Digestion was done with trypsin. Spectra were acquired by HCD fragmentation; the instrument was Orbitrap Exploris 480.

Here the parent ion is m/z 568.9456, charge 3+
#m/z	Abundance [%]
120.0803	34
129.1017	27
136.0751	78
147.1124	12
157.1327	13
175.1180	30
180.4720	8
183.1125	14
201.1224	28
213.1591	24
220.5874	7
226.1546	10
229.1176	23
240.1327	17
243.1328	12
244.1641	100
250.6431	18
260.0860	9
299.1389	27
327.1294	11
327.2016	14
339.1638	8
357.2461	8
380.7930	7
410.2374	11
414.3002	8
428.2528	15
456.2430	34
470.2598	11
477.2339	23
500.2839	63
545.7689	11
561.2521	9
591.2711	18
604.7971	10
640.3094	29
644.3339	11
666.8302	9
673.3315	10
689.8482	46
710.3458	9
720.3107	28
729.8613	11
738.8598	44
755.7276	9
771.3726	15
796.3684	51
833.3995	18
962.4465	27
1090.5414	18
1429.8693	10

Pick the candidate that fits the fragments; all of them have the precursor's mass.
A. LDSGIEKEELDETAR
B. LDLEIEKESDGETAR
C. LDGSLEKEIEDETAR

The answer is C. Per candidate, the matched b and y ions number 10 for A, 5 for B and 12 for C.

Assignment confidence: 99%
Annotation: 175.1180 [y_1], 201.1224 [a_2], 229.1176 [b_2], 260.0860 [internal-DGS], 545.7689 [y_9++], 591.2711 [y_5], 666.8302 [y_11++], 710.3458 [y_12++], 720.3107 [y_6], 729.8613 [y_13-H2O++], 738.8598 [y_13++], 796.3684 [y_14++], 833.3995 [y_7], 962.4465 [y_8], 1090.5414 [y_9]